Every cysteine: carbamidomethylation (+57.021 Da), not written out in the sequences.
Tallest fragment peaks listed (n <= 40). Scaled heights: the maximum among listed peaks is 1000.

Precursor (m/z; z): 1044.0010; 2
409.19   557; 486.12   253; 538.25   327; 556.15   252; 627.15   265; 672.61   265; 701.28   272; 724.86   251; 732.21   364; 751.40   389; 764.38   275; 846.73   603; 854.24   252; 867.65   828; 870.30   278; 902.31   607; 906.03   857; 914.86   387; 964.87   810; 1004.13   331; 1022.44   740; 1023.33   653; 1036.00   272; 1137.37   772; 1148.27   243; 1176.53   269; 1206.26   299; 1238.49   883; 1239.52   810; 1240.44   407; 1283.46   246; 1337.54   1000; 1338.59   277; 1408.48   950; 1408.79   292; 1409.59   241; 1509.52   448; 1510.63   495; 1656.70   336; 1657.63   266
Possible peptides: {"ASQGSFTAVTDEEILEAYR": "high"}
PTMs: none | Formula: C90H139N23O34 | Precursor error: +0.9 ppm | Bonds covered: 11 of 18 | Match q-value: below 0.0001 | Organism: Trichodesmium erythraeum | Measured neutral mass: 2085.987 Da | Residues whose order the peaks leave open: A1-S2, Q3-S5, A17-R19
Matched peaks: {"y3": 409.19, "y4": 538.25, "b8-H2O": 732.21, "y6": 764.38, "y17 2+": 964.87, "y8": 1022.44, "y9": 1137.37, "b12-H2O": 1176.53, "y10": 1238.49, "y10 13C": 1239.52, "y11": 1337.54, "y11 13C": 1338.59, "y12": 1408.48, "y13": 1509.52, "y13 13C": 1510.63, "y14": 1656.70, "y14 13C": 1657.63}

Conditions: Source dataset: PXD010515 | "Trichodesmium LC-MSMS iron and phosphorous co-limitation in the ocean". The sample was taken from Trichodesmium erythraeum IMS101. Recorded for this sample: strain: IMS101. The peptides come from proteins digested with trypsin. Tandem mass spectra were obtained on Orbitrap Fusion. Fragment masses are of low resolution, good to about 0.5 m/z.